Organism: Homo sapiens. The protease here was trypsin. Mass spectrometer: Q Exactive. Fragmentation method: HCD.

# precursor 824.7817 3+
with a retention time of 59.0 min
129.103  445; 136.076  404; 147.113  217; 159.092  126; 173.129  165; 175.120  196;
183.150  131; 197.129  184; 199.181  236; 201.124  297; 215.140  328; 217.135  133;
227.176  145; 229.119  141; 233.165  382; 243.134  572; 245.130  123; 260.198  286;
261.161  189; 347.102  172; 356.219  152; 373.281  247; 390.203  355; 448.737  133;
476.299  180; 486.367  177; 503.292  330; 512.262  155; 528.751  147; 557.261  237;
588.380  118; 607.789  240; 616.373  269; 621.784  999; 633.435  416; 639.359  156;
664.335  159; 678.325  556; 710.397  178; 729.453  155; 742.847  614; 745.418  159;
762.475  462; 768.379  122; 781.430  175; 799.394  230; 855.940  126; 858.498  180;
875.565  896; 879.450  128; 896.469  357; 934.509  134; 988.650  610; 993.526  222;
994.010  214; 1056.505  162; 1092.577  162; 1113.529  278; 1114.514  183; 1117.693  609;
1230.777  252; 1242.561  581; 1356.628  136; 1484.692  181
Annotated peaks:
y1 +K 147.113
y2 +L 260.198
y3 +L 373.281
y4 +L 486.367
y5 +F 633.435
y6 +E 762.475
y7 +L 875.565
y8 +I 988.650
y9 +E 1117.693
y10 +L 1230.777
b4 476.299
b5 +Y 639.359
b6 +A 710.397
b7 +A 781.430
b8 +D 896.469
b8 2+ 448.737
b9 +C(cam) 1056.505
b9 2+ 528.751
b10 +G 1113.529
b10 2+ 557.261
b11 +Q(deam) 1242.561
b11 2+ 621.784
b12 2+ +L 678.325
b13 +E 1484.692
b13 2+ 742.847
b14 2+ +I 799.394
b15 2+ +L 855.940
y1-H2O 129.103
b8-NH3 879.450
internal IL-CO 199.181
internal Q(deam)L-CO 215.140
internal IL 227.176
internal FL-CO 233.165
internal Q(deam)L 243.134
internal FL 261.161
internal ADC(cam) 347.102
internal LEI 356.219
internal LEF 390.203
Y immonium 136.076
Shortlist:
1. KPLHYAADC(cam)GQ(deam)LEILEFLLLK | 98%
Mods: carbamidomethylation on C9 and deamidation on Q11
Formula: C115H182N26O32S
Calculated monoisotopic mass: 2471.3134 Da
Precursor mass error: +4.0 ppm
Share of listed intensity explained: 75%
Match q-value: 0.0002
Protein match: Myotrophin (MTPN, P58546)
Location: 37-57
Organism: Homo sapiens